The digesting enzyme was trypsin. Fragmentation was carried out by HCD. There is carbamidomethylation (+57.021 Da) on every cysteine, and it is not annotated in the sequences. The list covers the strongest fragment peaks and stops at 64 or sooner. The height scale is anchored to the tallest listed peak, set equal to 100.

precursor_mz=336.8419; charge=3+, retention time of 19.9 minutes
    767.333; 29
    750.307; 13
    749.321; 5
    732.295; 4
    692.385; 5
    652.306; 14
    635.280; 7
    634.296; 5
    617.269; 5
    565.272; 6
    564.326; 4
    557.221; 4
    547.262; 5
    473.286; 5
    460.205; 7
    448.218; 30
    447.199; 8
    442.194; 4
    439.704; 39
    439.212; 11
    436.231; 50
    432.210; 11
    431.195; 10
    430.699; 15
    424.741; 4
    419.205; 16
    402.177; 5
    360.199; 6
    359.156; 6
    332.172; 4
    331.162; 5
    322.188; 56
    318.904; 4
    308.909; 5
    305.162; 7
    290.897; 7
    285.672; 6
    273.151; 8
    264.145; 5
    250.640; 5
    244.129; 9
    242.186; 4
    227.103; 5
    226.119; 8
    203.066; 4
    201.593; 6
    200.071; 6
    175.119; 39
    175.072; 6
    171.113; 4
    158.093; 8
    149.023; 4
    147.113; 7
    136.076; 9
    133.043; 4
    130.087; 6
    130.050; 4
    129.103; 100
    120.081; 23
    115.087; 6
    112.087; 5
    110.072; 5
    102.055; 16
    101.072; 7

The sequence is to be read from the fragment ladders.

The precursor at m/z 336.8419 with charge 3+ has a neutral mass of 1007.504 Da.

Series: y; read from: C-terminus; start: water plus a proton (19.018):
y1 175.119: +156.101 = R
y2 322.188: +147.069 = F
y3 436.231: +114.043 = N
y4 565.272: +129.041 = E
y5 652.306: +87.034 = S
y6 767.333: +115.027 = D
The whole peptide (MH+) lies 241.18 above the last y ion, matching a gap that may be K + L/I (this step gives no order)

Sequence with mass gaps: <gap 241.18>DSENFR.

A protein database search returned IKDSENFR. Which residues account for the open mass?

The gap of 241.18 is IK, calculated 241.179.
Total: 1007.504 Da calculated, 1007.504 Da from the precursor.

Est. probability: 0.99
Assignments: 102.055 [Imm-E]; 112.087 [Imm-R-NH3]; 120.081 [Imm-F]; 158.093 [y1-NH3]; 175.072 [internal DS-CO]; 175.119 [y1]; 203.066 [internal DS]; 242.186 [b2]; 244.129 [internal KD]; 305.162 [y2-NH3]; 322.188 [y2]; 331.162 [internal KDS]; 419.205 [y3-NH3]; 436.231 [y3]; 439.212 [y7-H2O^2]; 439.704 [y7-NH3^2]; 448.218 [y7^2]; 460.205 [internal KDSE]; 547.262 [y4-H2O]; 565.272 [y4]; 634.296 [y5-H2O]; 635.280 [y5-NH3]; 652.306 [y5]; 749.321 [y6-H2O]; 750.307 [y6-NH3]; 767.333 [y6]